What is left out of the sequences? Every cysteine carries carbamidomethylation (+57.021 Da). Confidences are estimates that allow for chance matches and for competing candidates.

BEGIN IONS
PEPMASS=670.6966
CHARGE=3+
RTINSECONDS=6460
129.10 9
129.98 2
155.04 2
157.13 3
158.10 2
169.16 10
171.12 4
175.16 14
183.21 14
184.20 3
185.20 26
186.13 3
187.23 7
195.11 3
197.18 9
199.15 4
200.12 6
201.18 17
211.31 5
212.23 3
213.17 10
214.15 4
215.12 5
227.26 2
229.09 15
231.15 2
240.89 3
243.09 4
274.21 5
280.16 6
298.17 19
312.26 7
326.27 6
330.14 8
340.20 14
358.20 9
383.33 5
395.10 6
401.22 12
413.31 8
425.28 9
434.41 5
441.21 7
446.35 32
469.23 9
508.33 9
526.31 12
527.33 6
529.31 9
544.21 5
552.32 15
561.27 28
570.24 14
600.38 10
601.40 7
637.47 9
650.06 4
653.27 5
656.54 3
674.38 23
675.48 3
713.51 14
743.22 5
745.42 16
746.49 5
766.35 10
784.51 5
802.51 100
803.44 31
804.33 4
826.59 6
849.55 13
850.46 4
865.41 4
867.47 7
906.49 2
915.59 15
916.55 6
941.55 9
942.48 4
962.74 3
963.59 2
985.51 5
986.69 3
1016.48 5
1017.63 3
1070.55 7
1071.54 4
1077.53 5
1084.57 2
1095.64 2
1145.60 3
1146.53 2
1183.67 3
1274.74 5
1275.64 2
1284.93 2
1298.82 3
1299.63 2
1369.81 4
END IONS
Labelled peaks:
ion	m/z
y1-H2O+	157.13
y1+	175.16
a2+	201.18
b4++	213.17
b2+	229.09
y2+	274.21
a3+	298.17
b3+	326.27
b4+	425.28
y4+	446.35
b5-H2O+	508.33
b5+	526.31
y5+	561.27
y6+	674.38
y6+ 13C	675.48
y7+	745.42
y7+ 13C	746.49
y8+	802.51
y8+ 13C	803.44
b8+	865.41
y9+	915.59
y9+ 13C	916.55
b10-H2O+	1077.53
b10+	1095.64
y11+	1145.60
y11+ 13C	1146.53
y12+	1274.74
y12+ 13C	1275.64
ID: IDPVTPLEETIGALDTAVR
Assignment confidence: 99%
Other candidates: none
Modifications: none
Molecular formula: C88H148N22O31
Calculated monoisotopic mass: 2009.0681 Da
Mass error: -0.1 ppm
Matched intensity: 48%
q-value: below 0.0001
Protein match: Oxidoreductase, aldo/keto reductase family (MSMEI_6564, I7FNY1)
Species: Mycolicibacterium smegmatis
Order not fixed by the main ion series: I1-D2, P6-L7, E9-T10, T16-A17

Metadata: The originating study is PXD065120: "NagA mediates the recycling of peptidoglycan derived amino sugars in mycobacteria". Sample organism: Mycolicibacterium smegmatis. Whole-cell proteomics of Mycobacterium smegmatis wild type and a nagA deletion mutant grown in 7H9 medium to mid-exponential phase. The study asks how loss of the GlcNAc-6-P deacetylase NagA changes cell wall related protein abundance. Sample conditions: material: whole cells; medium: Middlebrook 7H9; time: mid-exponential phase (OD600 0.8); genotype: wild type. For digestion, trypsin was used. Acquired on Orbitrap Fusion. MS2 resolution: low (0.5 m/z tolerance).